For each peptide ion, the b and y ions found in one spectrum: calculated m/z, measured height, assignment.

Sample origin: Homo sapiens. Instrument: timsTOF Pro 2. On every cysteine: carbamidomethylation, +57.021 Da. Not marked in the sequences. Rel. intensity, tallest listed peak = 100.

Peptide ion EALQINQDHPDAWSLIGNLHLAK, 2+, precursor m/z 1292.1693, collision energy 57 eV
442.230 100 b4
468.293 84 y4
555.314 41 b5
752.441 51 y7
865.525 27 y8
1049.501 24 b9
1534.838 32 y14

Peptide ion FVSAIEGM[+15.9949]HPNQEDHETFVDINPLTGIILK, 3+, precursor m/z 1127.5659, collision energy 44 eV
543.386 51 y5
704.361 9 b7
854.873 43 b15(2+)
919.394 100 b16(2+)
963.023 66 y17(2+)
1043.452 27 b18(2+)
1081.698 54 y10
1092.986 54 b19(2+)
1150.500 86 b20(2+)
1367.679 57 y24(2+)

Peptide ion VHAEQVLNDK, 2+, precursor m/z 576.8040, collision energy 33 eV
489.267 85 y4
588.335 89 y5
664.341 44 b6
716.394 26 y6
777.425 90 b7
845.436 100 y7
916.473 56 y8
1053.532 47 y9

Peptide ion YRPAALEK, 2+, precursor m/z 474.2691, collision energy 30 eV
488.262 27 b4
531.314 38 y5
559.299 18 b5
628.366 4 y6
672.383 100 b6
801.425 34 b7

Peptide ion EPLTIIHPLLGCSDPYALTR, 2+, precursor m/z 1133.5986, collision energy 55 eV
441.234 32 b4
554.318 47 b5
667.403 36 b6
720.404 100 y6
804.461 40 b7
922.463 11 y8
1127.682 23 b10
1462.736 4 y13
1546.793 24 b14
1599.795 9 y14

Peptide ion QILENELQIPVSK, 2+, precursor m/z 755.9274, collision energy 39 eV
234.145 14 y2
242.150 10 b2
333.213 16 y3
355.234 10 b3
430.266 100 y4
484.277 3 b4
543.350 52 y5
598.320 11 b5
671.409 16 y6
727.362 19 b6
784.493 15 y7
840.446 22 b7
913.535 10 y8
968.505 7 b8
1027.578 15 y9
1081.589 6 b9
1156.621 7 y10
1178.642 12 b10
1269.705 11 y11
1364.742 14 b12

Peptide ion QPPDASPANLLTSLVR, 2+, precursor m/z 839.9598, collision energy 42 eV
474.303 51 y4
575.351 32 y5
596.267 74 b6
688.435 95 y6
801.519 73 y7
915.562 31 y8
986.599 31 y9
1083.652 100 y10
1170.684 45 y11
1241.721 52 y12
1453.801 40 y14

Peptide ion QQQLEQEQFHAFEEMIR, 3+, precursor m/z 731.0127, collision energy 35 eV
385.183 57 b3
419.243 41 y3
548.286 47 y4
590.284 50 y9(2+)
627.310 40 b5
677.329 40 y5
718.835 50 y11(2+)
782.864 68 y12(2+)
824.397 56 y6
847.386 100 y13(2+)
886.897 25 b14(2+)
895.434 45 y7
903.928 52 y14(2+)
967.957 53 y15(2+)
1032.493 24 y8
1179.562 23 y9

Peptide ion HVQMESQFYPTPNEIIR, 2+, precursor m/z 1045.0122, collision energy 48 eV
496.234 35 b4
625.276 100 b5
712.308 43 b6
741.425 18 y6
842.473 40 y7
939.526 29 y8
987.435 30 b8
1102.589 36 y9
1150.499 29 b9
1249.658 58 y10
1377.716 17 y11